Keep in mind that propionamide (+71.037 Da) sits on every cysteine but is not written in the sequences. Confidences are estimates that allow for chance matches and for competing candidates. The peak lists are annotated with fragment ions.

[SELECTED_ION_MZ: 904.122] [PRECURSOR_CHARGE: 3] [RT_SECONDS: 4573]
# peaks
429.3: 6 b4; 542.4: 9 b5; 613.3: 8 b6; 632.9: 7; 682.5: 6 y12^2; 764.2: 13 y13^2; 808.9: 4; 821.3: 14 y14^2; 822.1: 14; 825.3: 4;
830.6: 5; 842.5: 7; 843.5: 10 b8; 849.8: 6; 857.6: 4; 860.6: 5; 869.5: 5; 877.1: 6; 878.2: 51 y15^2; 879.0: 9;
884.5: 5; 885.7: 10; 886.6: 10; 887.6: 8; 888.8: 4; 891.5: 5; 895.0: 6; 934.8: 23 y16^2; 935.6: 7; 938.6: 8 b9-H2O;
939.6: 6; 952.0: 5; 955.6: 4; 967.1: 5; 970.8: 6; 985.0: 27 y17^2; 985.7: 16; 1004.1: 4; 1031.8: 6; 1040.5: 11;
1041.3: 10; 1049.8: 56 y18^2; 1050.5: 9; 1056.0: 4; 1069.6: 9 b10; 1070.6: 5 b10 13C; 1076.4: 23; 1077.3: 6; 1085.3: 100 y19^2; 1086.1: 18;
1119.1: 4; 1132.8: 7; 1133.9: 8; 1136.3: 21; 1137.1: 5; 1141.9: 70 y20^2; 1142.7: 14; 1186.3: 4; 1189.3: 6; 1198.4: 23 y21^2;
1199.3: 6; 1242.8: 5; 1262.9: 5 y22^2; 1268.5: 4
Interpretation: DAELLAETIIDYVDDDRGTGFIIR
ID confidence: confident
Could also be: n/a
Molecular formula: C119H188N30O42
Calculated mass: 2709.3497 Da
Measured neutral mass: 2709.344 Da
Order not fixed by the main ion series: D1-A2, V13-R24

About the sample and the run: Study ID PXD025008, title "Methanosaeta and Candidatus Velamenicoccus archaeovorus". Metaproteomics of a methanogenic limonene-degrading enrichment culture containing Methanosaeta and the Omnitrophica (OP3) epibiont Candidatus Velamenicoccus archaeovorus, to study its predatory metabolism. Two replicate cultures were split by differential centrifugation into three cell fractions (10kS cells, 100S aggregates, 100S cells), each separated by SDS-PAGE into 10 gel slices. Sample details: run type: fraction series; organism: Methanosaeta and Candidatus Velamenicoccus archaeovorus (enrichment culture); material: cells; medium: methanogenic medium with limonene as carbon source; fraction: gel slice 10. Protease used: trypsin. Mass spectrometer LTQ Orbitrap Velos, fragmentation CID. Low-resolution MS/MS; allow 0.5 m/z on fragment masses.